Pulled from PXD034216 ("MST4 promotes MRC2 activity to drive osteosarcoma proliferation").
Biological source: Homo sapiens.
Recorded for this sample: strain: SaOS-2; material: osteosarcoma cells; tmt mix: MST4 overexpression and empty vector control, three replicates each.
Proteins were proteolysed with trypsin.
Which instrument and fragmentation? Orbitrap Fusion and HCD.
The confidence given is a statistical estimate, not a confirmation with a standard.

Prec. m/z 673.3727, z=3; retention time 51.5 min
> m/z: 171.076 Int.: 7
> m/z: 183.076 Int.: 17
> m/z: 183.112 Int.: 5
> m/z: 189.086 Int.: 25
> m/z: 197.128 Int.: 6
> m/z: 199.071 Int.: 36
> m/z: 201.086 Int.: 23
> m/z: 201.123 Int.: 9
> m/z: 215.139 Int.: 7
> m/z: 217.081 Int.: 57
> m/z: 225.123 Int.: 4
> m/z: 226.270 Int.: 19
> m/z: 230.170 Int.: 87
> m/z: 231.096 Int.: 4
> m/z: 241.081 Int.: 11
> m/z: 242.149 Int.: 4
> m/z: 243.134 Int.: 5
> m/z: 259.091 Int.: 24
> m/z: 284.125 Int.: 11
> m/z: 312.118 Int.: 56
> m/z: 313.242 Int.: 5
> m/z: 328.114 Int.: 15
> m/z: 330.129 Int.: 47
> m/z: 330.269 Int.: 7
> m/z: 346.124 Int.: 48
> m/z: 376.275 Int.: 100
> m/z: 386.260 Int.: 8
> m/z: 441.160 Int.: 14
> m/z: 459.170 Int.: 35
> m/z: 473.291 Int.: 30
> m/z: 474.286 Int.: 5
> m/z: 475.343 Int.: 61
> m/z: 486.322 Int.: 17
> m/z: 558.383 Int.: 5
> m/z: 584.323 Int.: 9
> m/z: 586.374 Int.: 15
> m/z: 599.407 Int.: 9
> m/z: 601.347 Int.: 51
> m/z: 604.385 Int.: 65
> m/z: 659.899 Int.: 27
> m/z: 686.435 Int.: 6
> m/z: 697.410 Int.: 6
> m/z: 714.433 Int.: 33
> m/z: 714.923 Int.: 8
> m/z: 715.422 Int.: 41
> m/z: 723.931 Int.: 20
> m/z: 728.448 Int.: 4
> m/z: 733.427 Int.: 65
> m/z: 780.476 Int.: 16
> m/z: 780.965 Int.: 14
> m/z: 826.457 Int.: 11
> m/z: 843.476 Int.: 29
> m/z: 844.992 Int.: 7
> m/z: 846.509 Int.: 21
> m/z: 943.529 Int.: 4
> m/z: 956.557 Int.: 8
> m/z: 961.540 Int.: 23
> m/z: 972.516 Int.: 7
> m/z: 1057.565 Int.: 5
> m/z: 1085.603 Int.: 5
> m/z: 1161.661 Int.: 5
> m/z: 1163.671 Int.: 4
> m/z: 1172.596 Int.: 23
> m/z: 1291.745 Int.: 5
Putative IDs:
#1 [+42.0106]-ASEELQK[+229.1629]DLEEVK[+229.1629]: 99%
Modifications: acetylation on the N-terminus, a TMT 6/10/11-plex tag on K7 and a TMT 6/10/11-plex tag on K13; Calculated monoisotopic mass: 2017.0985 Da; Bond coverage: 11 of 12; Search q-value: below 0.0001; Protein: Calcyclin-binding protein (CACYBP, Q9HB71); Location: 2-14; Measured neutral mass: 2017.096 Da; Stretches of unproven order: A1-S2
Peak annotations: y1 376.275, y2 475.343, y3 604.385, y4 733.427, y5 846.509, y6 961.540, y7++ 659.899, y8++ 723.931, y9++ 780.476, y10++ 844.992, b2 201.086, b3 330.129, b4 459.170, b7 1057.565, b8 1172.596, y3-H2O 586.374, y4-H2O 715.422, y6-H2O 943.529, y8-H2O++ 714.923, b2-H2O 183.076, b3-H2O 312.118, b4-H2O 441.160, int. SE-CO 189.086, int. SE-H2O 199.071, int. EL-CO 215.139, int. SE 217.081, int. EL-H2O 225.123, int. EE-CO 231.096, int. EE-H2O 241.081, int. LQ 242.149, int. EL 243.134, int. EE 259.091, int. SEE-H2O 328.114, int. SEE 346.124, int. K[+229.1629]D 473.291, int. QK[+229.1629] 486.322, int. LQK[+229.1629] 599.407, int. QK[+229.1629]D 601.347, int. LQK[+229.1629]D 714.433, int. ELQK[+229.1629] 728.448, cleaved tag 230.170